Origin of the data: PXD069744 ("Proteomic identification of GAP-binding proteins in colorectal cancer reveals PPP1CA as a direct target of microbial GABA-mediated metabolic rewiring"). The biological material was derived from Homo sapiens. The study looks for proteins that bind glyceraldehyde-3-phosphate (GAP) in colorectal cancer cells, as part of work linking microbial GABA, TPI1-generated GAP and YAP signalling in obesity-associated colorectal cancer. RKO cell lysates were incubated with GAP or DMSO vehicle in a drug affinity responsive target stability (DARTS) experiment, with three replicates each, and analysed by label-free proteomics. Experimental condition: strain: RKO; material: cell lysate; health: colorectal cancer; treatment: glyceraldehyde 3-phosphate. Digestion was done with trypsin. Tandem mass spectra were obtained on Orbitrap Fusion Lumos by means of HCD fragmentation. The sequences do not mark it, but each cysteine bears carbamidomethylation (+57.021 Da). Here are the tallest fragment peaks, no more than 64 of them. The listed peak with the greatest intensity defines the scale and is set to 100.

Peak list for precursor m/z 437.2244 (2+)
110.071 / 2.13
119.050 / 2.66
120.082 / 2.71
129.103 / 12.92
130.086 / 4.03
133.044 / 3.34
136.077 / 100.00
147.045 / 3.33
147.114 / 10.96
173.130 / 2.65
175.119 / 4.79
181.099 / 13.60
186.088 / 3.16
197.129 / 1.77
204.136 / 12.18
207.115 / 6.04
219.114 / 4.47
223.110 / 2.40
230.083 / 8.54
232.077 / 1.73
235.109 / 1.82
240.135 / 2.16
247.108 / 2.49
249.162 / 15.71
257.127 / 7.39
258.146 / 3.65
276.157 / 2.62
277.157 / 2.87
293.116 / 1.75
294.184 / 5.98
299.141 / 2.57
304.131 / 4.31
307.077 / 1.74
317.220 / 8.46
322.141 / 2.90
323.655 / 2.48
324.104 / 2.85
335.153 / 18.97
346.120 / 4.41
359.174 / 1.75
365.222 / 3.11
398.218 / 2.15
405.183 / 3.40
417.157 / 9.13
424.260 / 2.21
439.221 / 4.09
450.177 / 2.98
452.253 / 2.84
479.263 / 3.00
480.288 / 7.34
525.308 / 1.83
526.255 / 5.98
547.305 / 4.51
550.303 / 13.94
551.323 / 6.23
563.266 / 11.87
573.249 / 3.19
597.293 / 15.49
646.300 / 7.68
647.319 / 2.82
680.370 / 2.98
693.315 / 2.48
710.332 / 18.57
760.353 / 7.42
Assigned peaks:
  129.103 y1-H2O
  130.086 y1-NH3
  136.077 imm Y
  147.114 y1
  249.162 a2
  258.146 y2-H2O
  276.157 y2
  277.157 b2
  304.131 internal-YAS-H2O
  322.141 internal-YAS
  439.221 y3
  526.255 y4
  597.293 y5
  760.353 y6
Candidates:
1) LYASYEK [secure]
Modifications: none; Molecular formula: C41H60N8O13; Precursor error: +7.2 ppm; Cleavages seen: 6 of 6; Protein match: Ribonucleoside-diphosphate reductase large subunit (RRM1, P23921); Taxon: Homo sapiens; Observed mass: 872.434 Da
Likely also present: YCANAFK (2+, m/z 437.20): y2 294.184, b2 324.104, y3 365.222, y4 479.263, y5 550.303, y6 710.332